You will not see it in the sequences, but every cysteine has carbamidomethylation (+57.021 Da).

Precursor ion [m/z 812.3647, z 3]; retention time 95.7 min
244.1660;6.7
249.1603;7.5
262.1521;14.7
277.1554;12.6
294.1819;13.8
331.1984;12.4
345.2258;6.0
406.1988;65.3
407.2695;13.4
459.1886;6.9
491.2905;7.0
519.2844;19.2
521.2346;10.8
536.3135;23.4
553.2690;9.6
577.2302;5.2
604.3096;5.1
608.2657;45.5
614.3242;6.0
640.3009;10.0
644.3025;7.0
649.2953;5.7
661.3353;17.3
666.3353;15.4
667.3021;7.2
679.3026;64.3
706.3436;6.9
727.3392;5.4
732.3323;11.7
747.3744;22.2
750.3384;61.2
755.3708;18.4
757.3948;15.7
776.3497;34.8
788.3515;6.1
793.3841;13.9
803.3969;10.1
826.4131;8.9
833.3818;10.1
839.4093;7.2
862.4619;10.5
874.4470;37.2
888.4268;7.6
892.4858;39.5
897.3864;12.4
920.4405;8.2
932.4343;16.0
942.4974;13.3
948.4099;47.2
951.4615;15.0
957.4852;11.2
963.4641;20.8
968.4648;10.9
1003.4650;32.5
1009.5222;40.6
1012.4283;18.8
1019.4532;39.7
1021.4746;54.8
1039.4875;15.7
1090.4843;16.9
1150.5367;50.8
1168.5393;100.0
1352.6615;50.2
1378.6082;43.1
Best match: EAELSHPGEAFLAADM(+15.99)AASSGDSR
ID confidence: 90%
Theoretical neutral mass: 2434.0707 Da
Precursor error: +0.7 ppm
Share of listed intensity explained: 45%
Backbone bonds with an ion: 10 of 23
Species: Toxoplasma gondii
Observed mass: 2434.072 Da
Residues whose order the peaks leave open: E1-H6, P7-A10, L12-A13, A14-D15, S20-D22, S23-R24
Annotation: y2 262.1521, y5 521.2346, y6 608.2657, b6-H2O 649.2953, b6 667.3021, y7 679.3026, y8-H2O 732.3323, y8 750.3384, y9-CH4SO 833.3818, y9 897.3864, b9-H2O 932.4343, y10-CH4SO 948.4099, b10-H2O 1003.4650, b10 1021.4746, y12-CH4SO 1090.4843, b11-H2O 1150.5367, b11 1168.5393, b13 1352.6615

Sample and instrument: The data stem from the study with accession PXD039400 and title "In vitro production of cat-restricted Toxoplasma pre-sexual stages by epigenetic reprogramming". Species listed for the study: Homo sapiens and Toxoplasma gondii RH. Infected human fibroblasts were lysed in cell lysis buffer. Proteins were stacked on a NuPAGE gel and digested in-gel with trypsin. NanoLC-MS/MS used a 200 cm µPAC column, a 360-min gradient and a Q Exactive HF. Conditions of this sample: strain: RH AP2XII-1 mAID / AP2XI-2 mAID; material: infected human foreskin fibroblast cells; genotype: AP2XII-1 and AP2XI-2 conditional double knockdown (auxin-inducible degron); treatment: indole-3-acetic acid (AP2 depletion); time: 48 h; medium: DMEM with 10% fetal bovine serum. Proteolytic enzyme: trypsin. Instrument = Q Exactive HF.